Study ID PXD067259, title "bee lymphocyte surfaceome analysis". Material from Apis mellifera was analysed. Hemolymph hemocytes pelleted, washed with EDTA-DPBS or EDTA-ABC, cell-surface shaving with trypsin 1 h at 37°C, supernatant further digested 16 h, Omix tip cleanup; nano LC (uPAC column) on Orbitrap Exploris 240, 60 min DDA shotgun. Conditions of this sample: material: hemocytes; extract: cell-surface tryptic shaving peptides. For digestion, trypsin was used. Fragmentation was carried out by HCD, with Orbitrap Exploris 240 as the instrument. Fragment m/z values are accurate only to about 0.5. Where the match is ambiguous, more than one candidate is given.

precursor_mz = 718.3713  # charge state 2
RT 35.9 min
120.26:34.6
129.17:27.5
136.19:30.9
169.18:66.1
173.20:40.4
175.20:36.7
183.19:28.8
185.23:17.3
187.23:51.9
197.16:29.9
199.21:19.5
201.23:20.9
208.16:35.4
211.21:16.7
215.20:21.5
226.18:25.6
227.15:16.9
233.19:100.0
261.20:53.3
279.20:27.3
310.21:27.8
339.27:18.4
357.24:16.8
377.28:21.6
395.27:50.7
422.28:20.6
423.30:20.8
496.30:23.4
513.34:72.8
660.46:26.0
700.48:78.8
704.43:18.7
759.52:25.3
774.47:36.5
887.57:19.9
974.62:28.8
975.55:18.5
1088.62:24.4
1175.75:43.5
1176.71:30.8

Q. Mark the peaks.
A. y1 +R 175.20, y4 +PQI 513.34, y5 +F 660.46, y6 +N 774.47, y7 +L 887.57, y8 +S 974.62, y9 +N 1088.62, y10 +S 1175.75, b2 +M[+15.9949]L 261.20, y4-NH3 496.30, a2 233.19, y8 iso1 975.55, y10 iso1 1176.71

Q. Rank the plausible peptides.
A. M[+15.9949]LSNSLNFPQIR, 0.99

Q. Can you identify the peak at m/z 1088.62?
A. The peak at m/z 1088.62 is assigned to y9, which represents the last 9 residues (NSLNFPQIR), charge 1+.

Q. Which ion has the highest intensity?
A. At m/z 233.19: a2, corresponding to the first 2 residues (ML), charge 1+, minus CO.

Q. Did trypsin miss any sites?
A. Zero missed sites.